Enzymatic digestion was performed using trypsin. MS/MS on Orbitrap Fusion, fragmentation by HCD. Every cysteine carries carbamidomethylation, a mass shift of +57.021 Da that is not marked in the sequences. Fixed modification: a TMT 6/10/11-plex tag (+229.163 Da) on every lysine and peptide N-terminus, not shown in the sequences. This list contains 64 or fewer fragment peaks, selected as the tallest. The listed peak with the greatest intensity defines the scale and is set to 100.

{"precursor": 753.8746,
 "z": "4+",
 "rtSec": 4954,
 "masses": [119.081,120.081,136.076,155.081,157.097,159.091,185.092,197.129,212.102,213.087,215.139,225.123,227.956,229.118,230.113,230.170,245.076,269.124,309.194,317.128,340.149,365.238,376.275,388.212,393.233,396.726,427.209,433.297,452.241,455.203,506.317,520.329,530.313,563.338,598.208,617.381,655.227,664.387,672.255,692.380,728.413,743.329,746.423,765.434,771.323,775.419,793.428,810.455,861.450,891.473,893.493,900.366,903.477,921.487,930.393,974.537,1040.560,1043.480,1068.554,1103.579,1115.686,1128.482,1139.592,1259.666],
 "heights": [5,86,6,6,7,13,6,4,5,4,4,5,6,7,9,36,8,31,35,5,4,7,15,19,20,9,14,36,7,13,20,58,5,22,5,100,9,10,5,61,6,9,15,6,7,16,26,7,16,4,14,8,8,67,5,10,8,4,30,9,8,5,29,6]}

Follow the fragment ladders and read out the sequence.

The 4+ precursor at m/z 753.8746 corresponds to a neutral mass of 3011.469 Da.

Here is the y series, read from the C-terminus and starting from water plus a proton (19.018):
y1 376.275: +357.257 = K(+229.16)
y2 433.297: +57.022 = G
y3 520.329: +87.032 = S
y4 617.381: +97.052 = P
y5 746.423: +129.042 = E
y6 861.450: +115.027 = D
y7 974.537: +113.087 = L/I
y8 1103.579: +129.042 = E
y? 1259.666: +156.087 = tentatively R, or G + V, order unknown
MH+ minus the last y ion: 1752.81 = residues not identified by this step

From a start of one proton (1.007), the b ions read from the N-terminal end:
b1 393.233: +392.226 = Y with the terminal +229.16
b2 506.317: +113.084 = L/I
b3 563.338: +57.021 = G
b4 692.380: +129.042 = E
b5 793.428: +101.048 = T
b6 921.487: +128.059 = Q
b7 1068.554: +147.067 = F
b8 1139.592: +71.038 = A

Across the two ladders, b 1139.592 to the complement of y 1259.666: 614.23 = residues not identified by this step

That gives YLGETQFA<614.23><156.087>ELDEPSGK; these steps do not settle the rest. Read L as L or I.

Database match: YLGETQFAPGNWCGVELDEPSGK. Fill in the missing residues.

PGNWC(+57.02) accounts for the 614.23 gap (calc. 614.227).
GV accounts for the 156.087 gap (calc. 156.090).
The whole peptide comes to 3011.474 Da, against 3011.469 measured.

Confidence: 99%
Peak annotations: y1 +K = 376.275 | y2 +G = 433.297 | y3 +S = 520.329 | y4 +P = 617.381 | y4++ = 309.194 | y5 +E = 746.423 | y6 +D = 861.450 | y7 +L = 974.537 | y8 +E = 1103.579 | y10 +GV = 1259.666 | b1 +Y = 393.233 | b2 +L = 506.317 | b3 +G = 563.338 | b4 +E = 692.380 | b5 +T = 793.428 | b6 +Q = 921.487 | b7 +F = 1068.554 | b8 +A = 1139.592 | y5-H2O = 728.413 | b5-H2O = 775.419 | b6-H2O = 903.477 | a1 = 365.238 | a4 = 664.387 | a5 = 765.434 | a6 = 893.493 | a7 = 1040.560 | int(PG) = 155.081 | int(GV) = 157.097 | int(PS) = 185.092 | int(TQ-H2O) = 212.102 | int(VE) = 229.118 | int(TQ) = 230.113 | int(DE) = 245.076 | int(PGN) = 269.124 | int(CGV) = 317.128 | int(PGNW) = 455.203 | int(PGNWCG) = 672.255 | imm(F) = 120.081 | imm(Y) = 136.076 | imm(W) = 159.091 | whole tag = 230.170